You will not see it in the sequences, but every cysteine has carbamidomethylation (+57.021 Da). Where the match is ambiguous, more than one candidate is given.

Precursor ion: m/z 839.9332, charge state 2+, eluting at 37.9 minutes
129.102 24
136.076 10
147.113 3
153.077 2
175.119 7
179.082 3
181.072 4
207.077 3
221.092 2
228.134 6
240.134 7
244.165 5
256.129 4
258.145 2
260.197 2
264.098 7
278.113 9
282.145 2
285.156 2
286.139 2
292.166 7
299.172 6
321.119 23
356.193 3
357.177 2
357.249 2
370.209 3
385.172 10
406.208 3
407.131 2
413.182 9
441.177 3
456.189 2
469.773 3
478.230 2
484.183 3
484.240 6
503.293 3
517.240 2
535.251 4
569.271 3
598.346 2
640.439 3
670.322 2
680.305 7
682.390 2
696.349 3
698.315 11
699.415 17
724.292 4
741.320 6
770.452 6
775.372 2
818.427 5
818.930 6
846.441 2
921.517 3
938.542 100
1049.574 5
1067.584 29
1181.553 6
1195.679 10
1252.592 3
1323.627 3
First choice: (carb)-YGGYKEPAAPVSIQR [99%]
PTMs: carbamylation on the N-terminus | Error: +2.6 ppm
Fragment assignments:
* 938.54 = y9
* 1067.58 = y10
* 321.12 = b3
* 699.42 = y6
* 136.08 = imm. Y
* 1195.68 = y11
* 278.11 = int. GGY
* 264.10 = b2
* 175.12 = y1
* 240.13 = int. PAA
* 292.17 = int. YK
* 770.45 = y7
* 741.32 = b6
* 1049.57 = y10-H2O
* 724.29 = b6-NH3
* 921.52 = y9-NH3
* 469.77 = y9++
* 503.29 = y4
* 406.21 = int. GGYK
* 179.08 = a1
* 207.08 = b1
* 484.18 = b4
* 598.35 = y11++
* 478.23 = int. GYKE
* 682.39 = y6-NH3
* 221.09 = int. GY
* 456.19 = a4
* 258.15 = int. KE

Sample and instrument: Organism: Homo sapiens. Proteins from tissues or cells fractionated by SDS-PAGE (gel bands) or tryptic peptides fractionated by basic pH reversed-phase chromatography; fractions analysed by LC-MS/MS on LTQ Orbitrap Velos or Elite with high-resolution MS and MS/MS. Sample details: clinical group: histologically normal; time: adult; material: natural killer cells; extract: basic reversed-phase peptide fractionation; method: basic reversed-phase fractionation, LTQ Orbitrap Elite; fraction: 24. Peptide fragmentation: HCD.